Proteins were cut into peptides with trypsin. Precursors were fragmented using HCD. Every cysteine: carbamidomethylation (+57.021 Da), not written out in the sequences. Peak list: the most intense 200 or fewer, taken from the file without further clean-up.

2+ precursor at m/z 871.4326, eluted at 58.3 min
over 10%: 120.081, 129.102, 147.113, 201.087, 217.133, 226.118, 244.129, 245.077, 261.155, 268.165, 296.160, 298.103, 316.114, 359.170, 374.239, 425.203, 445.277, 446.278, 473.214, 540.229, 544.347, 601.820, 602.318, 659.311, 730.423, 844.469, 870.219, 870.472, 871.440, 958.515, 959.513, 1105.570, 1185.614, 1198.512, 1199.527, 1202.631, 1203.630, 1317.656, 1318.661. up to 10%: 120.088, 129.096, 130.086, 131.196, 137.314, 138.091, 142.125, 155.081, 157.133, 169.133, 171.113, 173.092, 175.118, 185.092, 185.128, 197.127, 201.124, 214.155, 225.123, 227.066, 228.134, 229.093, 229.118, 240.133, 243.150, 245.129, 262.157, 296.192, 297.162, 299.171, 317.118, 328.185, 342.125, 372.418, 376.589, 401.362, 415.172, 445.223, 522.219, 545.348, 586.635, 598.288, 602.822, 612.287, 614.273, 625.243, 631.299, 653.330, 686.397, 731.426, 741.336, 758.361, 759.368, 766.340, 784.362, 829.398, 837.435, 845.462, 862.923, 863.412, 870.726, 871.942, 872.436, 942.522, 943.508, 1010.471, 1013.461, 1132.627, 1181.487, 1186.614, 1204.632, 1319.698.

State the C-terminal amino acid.
Lysine [K].

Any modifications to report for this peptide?
Yes, the peptide is modified: cyclisation to pyroglutamate on the N-terminus.

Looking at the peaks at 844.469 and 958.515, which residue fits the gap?
Gap 114.046: asparagine (N), residue mass 114.043.

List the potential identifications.
(-17.03)-QLAEDPFNNWVALNK (very strong)

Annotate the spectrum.
F immonium (120.081), y1-H2O (129.102), y1-NH3 (130.086), y1 (147.113), int LA-CO (157.133), int VA (171.113), int AE-CO (173.092), int LA (185.128), a2 (197.127), int AE (201.087), int PF-CO (217.133), b2 (225.123), int ED-H2O (227.066), int LN (228.134), int NN (229.093), y2-NH3 (244.129), int ED (245.077), int PF (245.129), y2 (261.155), y2 M+1 (262.157), a3 (268.165), b3 (296.160), b3 M+1 (297.162), int AED-H2O (298.103), int ALN (299.171), int AED (316.114), int AED M+1 (317.118), int PFN (359.170), y3 (374.239), int NNW (415.172), b4 (425.203), y4 (445.277), y4 M+1 (446.278), int PFNN (473.214), b5-H2O (522.219), b5 (540.229), y5 (544.347), y5 M+1 (545.348), y10²⁺ (601.820), y10²⁺ M+1 (602.318), y10²⁺ M+2 (602.822), y6 (730.423), y6 M+1 (731.426), int PFNNWV (758.361), int PFNNWV M+1 (759.368), b7-H2O (766.340), y7 (844.469), precursor-NH3²⁺ (862.923), y8 (958.515), y8 M+1 (959.513), y9 (1105.570), b10-NH3 (1181.487), y10-NH3 (1185.614), y10-NH3 M+1 (1186.614), b10 (1198.512), y10 (1202.631), y10 M+1 (1203.630), y10 M+2 (1204.632), y11 (1317.656), y11 M+1 (1318.661)

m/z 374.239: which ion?
For m/z 374.239, the assignment is y3: the last 3 residues (LNK), charge 1+.

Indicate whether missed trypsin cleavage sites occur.
No site was missed.

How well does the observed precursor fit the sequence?
The calculated value is m/z 871.4308, and the resulting error is +2.0 ppm.

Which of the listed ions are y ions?
y1, y2, y3, y4, y5, y6, y7, y8, y9, y10 and y11.